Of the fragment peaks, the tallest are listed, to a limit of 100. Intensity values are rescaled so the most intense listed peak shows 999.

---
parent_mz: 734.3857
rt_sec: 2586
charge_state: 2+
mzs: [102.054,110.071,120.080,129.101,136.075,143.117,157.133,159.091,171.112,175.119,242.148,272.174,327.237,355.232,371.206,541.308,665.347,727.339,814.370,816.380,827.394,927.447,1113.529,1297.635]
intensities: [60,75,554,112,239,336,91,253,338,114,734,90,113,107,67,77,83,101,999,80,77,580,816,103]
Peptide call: AVAIWISFEFER
Estimated confidence: almost certain, 99%
PTMs: none; Elemental formula: C71H102N16O18; Calculated monoisotopic mass: 1466.7558 Da; Error: +0.7 ppm; Matched intensity: 86%; Source protein: Signal peptidase I (VC_2462, Q9KPB1); Location: 264-275; Observed mass: 1466.757 Da; Order taken from the database: A1-V2, F8-E11
Peak labels: 102.05 is imm. E, 120.08 is imm. F, 143.12 is a2, 159.09 is imm. W, 171.11 is b2, 175.12 is y1, 242.15 is b3, 327.24 is a4, 355.23 is b4, 371.21 is int. AIW, 541.31 is b5, 727.34 is y5, 814.37 is y6, 927.45 is y7, 1113.53 is y8, 1297.64 is y10

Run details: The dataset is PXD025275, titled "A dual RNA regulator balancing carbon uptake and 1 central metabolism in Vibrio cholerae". Sample origin: Vibrio cholerae O1 biovar El Tor str. N16961. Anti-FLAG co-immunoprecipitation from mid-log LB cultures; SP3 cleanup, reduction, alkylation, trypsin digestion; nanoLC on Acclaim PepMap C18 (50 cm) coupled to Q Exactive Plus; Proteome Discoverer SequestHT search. Recorded for this sample: material: cell lysate immunoprecipitate; genotype: wild type with empty vector control; treatment: anti-FLAG pull-down; medium: LB; time: mid-log phase. Protease for the digest: trypsin. Instrument and fragmentation method: Q Exactive Plus, HCD.